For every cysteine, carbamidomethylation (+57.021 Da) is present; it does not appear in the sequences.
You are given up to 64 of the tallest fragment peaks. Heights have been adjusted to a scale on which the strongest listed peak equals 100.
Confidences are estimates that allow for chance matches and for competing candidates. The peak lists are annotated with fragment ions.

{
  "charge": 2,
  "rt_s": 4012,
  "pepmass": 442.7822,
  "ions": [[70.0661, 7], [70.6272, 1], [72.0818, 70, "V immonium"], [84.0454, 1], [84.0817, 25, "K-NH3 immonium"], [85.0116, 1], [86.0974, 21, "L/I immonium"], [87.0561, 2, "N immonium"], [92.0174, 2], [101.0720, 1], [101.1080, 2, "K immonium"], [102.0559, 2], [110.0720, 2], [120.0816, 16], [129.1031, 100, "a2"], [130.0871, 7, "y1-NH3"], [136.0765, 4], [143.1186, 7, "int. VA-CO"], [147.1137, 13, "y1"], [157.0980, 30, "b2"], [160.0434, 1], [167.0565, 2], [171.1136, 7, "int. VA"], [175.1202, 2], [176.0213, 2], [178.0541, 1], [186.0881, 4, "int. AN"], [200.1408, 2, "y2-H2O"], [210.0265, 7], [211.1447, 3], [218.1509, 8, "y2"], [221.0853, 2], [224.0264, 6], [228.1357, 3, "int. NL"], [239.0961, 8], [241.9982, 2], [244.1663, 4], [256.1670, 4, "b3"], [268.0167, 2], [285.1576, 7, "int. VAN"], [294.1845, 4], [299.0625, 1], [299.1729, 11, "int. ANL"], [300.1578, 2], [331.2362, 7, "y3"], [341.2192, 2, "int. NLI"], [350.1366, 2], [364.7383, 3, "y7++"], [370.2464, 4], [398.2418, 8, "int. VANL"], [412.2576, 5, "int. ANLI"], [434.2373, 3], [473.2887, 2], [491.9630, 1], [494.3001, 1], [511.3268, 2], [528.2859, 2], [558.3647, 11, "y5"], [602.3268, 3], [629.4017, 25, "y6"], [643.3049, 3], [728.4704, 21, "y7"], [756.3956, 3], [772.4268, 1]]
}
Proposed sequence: GVVANLIAK (99%)
Calculated mass: 883.5491 Da
Error: +0.8 ppm
Explained intensity: 78%
Cleavages seen: 6 of 8
Order not fixed by the main ion series: G1-V2, N5-L6

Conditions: The sample was digested using trypsin. The experiment used Q Exactive as its mass spectrometer.